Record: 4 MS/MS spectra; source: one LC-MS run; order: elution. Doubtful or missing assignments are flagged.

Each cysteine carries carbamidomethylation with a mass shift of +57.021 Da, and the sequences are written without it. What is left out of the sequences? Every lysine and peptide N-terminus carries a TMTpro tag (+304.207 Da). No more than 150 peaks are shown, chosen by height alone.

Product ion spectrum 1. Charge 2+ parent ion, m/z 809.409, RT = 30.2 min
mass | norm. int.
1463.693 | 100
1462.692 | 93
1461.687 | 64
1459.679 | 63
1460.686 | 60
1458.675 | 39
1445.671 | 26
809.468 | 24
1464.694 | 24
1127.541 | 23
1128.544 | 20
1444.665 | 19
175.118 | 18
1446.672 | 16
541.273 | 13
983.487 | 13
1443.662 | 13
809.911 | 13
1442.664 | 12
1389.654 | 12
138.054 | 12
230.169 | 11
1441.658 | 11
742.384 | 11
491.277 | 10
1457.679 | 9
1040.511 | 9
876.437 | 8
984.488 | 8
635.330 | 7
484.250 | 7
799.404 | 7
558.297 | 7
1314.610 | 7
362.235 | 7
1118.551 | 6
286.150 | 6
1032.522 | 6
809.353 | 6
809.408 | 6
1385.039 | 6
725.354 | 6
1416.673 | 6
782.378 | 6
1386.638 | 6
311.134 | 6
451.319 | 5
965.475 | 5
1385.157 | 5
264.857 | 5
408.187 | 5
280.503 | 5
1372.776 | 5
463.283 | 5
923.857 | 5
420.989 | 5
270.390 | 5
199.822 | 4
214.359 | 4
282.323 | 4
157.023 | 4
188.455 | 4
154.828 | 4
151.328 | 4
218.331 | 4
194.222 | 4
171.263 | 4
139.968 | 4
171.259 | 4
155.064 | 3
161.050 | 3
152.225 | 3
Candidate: GESGPSGP(+15.99)AGPTGAR, leaning, 75%; or anything else, doubtful, 25%
Identified fragments:
- 1127.541: y13
- 1128.544: y13 13C
- 175.118: y1
- 541.273: y6-NH3
- 983.487: y11
- 742.384: y8
- 491.277: b2
- 1040.511: y12
- 876.437: b7
- 984.488: y11 13C
- 635.330: b4
- 484.250: y5-NH3
- 799.404: y9
- 558.297: y6
- 362.235: b1
- 286.150: y3-NH3
- 809.408: precursor 2+
- 725.354: y8-NH3
- 782.378: y9-NH3
- 965.475: y11-H2O
- 463.283: a2

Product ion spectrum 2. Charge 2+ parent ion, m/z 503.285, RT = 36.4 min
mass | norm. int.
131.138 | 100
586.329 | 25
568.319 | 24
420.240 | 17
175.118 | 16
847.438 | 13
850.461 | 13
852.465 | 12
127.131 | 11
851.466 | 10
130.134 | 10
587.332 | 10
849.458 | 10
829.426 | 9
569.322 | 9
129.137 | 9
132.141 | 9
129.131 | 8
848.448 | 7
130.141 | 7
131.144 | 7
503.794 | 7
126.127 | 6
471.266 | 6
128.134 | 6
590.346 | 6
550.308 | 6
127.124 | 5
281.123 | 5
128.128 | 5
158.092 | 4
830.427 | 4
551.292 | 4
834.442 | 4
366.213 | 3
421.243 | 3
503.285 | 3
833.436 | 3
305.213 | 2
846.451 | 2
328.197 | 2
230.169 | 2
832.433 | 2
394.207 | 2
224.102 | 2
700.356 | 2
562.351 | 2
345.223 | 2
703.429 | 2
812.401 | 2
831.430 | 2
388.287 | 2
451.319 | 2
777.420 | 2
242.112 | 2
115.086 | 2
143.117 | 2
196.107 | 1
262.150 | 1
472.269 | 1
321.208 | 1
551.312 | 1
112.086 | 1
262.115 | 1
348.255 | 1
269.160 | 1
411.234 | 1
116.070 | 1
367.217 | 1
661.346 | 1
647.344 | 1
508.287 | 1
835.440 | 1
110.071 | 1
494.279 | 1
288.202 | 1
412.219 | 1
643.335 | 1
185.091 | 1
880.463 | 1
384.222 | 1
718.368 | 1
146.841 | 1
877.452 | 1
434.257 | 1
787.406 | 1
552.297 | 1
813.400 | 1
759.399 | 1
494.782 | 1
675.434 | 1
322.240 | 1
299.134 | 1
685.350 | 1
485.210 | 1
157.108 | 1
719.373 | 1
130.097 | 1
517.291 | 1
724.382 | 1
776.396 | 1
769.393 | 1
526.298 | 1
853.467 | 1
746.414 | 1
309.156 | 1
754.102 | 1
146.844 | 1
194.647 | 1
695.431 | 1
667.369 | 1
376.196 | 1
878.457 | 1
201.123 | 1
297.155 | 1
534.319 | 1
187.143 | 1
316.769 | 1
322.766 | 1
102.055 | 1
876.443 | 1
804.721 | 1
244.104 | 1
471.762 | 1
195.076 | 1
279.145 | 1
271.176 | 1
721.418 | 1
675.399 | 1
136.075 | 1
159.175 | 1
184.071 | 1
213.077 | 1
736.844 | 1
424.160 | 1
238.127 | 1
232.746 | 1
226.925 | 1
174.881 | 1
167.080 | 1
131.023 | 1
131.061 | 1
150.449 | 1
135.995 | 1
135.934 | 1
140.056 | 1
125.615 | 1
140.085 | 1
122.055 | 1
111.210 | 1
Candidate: DGP(+15.99)AGLR, doubtful, 30%; or anything else, leaning, 70%
Identified fragments:
- 131.138: tag reporter
- 586.329: y6
- 420.240: b1
- 175.118: y1
- 127.131: tag reporter
- 130.134: tag reporter
- 587.332: y6 13C
- 129.137: tag reporter
- 132.141: tag reporter
- 129.131: tag reporter
- 130.141: tag reporter
- 131.144: tag reporter
- 126.127: tag reporter
- 128.134: tag reporter
- 127.124: tag reporter
- 128.128: tag reporter
- 158.092: y1-NH3
- 421.243: b1 13C
- 503.285: precursor 2+
- 305.213: tag ion
- 328.197: y3-NH3
- 700.356: b5-H2O
- 345.223: y3
- 242.112: int. GP(+15.99)A
- 112.086: immonium R-NH3
- 661.346: b4
- 494.279: precursor-H2O 2+
- 288.202: y2
- 643.335: b4-H2O
- 718.368: b5
- 494.782: precursor-H2O 2+ 13C
- 299.134: int. GP(+15.99)AG
- 157.108: y1-H2O
- 719.373: b5 13C
- 271.176: y2-NH3

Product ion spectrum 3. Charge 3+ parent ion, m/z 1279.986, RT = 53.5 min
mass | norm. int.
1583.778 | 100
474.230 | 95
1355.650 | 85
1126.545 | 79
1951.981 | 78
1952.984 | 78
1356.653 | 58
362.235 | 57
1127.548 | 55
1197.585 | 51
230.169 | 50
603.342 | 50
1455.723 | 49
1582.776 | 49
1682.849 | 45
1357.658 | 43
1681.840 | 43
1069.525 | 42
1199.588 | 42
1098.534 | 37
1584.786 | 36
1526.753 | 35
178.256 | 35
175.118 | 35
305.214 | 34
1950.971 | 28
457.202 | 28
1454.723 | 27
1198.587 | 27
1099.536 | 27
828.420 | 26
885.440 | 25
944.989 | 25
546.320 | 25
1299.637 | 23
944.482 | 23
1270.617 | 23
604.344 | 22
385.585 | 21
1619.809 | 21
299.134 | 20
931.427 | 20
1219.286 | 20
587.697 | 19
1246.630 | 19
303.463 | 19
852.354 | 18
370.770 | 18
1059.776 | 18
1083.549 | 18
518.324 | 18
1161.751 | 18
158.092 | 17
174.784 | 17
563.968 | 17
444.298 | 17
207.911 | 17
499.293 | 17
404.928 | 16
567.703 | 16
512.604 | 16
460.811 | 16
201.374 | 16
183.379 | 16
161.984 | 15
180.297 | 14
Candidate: GPSGP(+15.99)P(+15.99)GPDGNKGEP(+15.99)GVVGAVGTAGPSGPSGLP(+15.99)GER, doubtful, 20%; or GPSGPP(+15.99)GP(+15.99)DGNKGEP(+15.99)GVVGAVGTAGPSGPSGLP(+15.99)GER, doubtful, 20%; or anything else, tentative, 60%
Identified fragments under the best match:
- 474.230: y4
- 1355.650: y15
- 1126.545: y12
- 1356.653: y15 13C
- 362.235: b1
- 1127.548: y12 13C
- 1197.585: y13
- 603.342: b4
- 1582.776: y18
- 1682.849: y19 13C
- 1357.658: y15 13C2
- 1681.840: y19
- 1069.525: y11
- 1098.534: b9
- 175.118: y1
- 305.214: tag ion
- 1950.971: y22
- 457.202: y4-NH3
- 1454.723: y16
- 1198.587: y13 13C
- 1099.536: b9 13C
- 828.420: y8
- 885.440: y9
- 944.989: b14 2+ 13C
- 546.320: b3
- 944.482: b14 2+
- 604.344: b4 13C
- 299.134: int. GPSG
- 518.324: a3
- 158.092: y1-NH3

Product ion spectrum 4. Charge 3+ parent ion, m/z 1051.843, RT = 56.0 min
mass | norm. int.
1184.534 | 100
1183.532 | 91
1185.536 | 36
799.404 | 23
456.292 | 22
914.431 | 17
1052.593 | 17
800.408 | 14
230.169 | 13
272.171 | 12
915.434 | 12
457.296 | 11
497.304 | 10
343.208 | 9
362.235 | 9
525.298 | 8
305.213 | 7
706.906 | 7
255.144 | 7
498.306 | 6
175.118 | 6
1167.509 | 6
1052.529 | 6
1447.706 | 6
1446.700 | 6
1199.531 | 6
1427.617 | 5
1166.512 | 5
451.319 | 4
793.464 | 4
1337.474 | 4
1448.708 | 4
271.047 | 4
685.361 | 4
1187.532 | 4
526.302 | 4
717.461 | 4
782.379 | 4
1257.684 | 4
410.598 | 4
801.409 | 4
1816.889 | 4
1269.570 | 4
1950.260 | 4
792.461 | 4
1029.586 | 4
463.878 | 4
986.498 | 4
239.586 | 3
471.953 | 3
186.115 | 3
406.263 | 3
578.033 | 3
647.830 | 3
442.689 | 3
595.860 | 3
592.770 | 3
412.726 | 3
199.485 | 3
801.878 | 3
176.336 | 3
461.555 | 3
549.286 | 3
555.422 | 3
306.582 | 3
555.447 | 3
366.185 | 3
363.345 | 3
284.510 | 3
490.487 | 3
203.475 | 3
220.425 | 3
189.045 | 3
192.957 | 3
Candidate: GYP(+15.99)GLKGDEGEAGDPGDDNNDIAPR, doubtful, 25%; or anything else, leaning, 75%
Identified fragments:
- 1184.534: y11 13C
- 1183.532: y11
- 1185.536: y11 13C2
- 799.404: y7
- 456.292: y4
- 914.431: y8
- 800.408: y7 13C
- 272.171: y2
- 915.434: y8 13C
- 457.296: y4 13C
- 497.304: a2
- 343.208: y3
- 362.235: b1
- 525.298: b2
- 305.213: tag ion
- 706.906: b8 2+
- 255.144: y2-NH3
- 498.306: a2 13C
- 175.118: y1
- 1167.509: y11-NH3 13C
- 1166.512: y11-NH3
- 685.361: y6
- 526.302: b2 13C
- 782.379: y7-NH3
- 801.409: y7 13C2

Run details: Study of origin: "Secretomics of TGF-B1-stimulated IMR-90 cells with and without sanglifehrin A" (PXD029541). In terms of species, the sample is from Homo sapiens. Sample details: strain: IMR-90; material: lung fibroblast culture supernatant (secretome); method: TMT multiplexed, Orbitrap Fusion Lumos; extract: tryptic peptides. Proteolysis: trypsin.